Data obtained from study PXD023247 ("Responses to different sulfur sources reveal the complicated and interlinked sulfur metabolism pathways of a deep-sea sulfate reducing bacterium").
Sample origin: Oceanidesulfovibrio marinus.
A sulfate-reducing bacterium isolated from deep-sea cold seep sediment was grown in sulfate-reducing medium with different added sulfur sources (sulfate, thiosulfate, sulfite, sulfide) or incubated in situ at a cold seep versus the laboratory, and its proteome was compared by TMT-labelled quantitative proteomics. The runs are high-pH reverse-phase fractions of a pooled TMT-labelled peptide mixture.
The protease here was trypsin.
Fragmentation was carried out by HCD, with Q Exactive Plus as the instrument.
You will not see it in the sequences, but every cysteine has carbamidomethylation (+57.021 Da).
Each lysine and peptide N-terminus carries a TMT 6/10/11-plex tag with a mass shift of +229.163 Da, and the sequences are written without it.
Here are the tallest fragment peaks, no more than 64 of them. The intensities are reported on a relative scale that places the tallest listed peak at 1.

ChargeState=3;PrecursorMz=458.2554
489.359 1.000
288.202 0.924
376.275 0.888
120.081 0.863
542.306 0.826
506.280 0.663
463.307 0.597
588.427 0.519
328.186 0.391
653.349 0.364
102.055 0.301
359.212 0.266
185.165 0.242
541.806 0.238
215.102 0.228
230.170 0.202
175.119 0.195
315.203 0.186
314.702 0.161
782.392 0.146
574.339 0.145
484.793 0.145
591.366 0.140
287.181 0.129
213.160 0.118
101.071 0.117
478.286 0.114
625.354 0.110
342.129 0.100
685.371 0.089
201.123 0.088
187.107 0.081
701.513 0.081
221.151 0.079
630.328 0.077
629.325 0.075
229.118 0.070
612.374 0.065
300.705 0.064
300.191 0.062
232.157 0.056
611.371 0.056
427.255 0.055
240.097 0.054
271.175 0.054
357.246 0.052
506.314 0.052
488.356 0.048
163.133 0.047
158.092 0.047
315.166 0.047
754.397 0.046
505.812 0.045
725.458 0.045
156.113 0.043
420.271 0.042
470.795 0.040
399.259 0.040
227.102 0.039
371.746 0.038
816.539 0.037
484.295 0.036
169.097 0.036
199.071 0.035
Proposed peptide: EFFEQSK (0.99)
Chemical formula: C58[13C]8H99N11[15N]2O18
Calculated monoisotopic mass: 1371.7440 Da
Mass error: +0.3 ppm
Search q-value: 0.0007
Protein: Protein translocase subunit SecE (secE, A0A6P1ZKG9)
Measured neutral mass: 1371.744 Da
Order not shown by the fragments: none
Labelled peaks:
mz,ion
101.07,immonium Q
102.06,immonium E
120.08,immonium F
230.17,cleaved tag
232.16,y2^2
287.18,y3-H2O^2
359.21,b1
376.28,y1
463.31,y2
478.29,a2
506.28,b2
574.34,y3-NH3
591.37,y3
625.35,a3
653.35,b3
754.40,a4
782.39,b4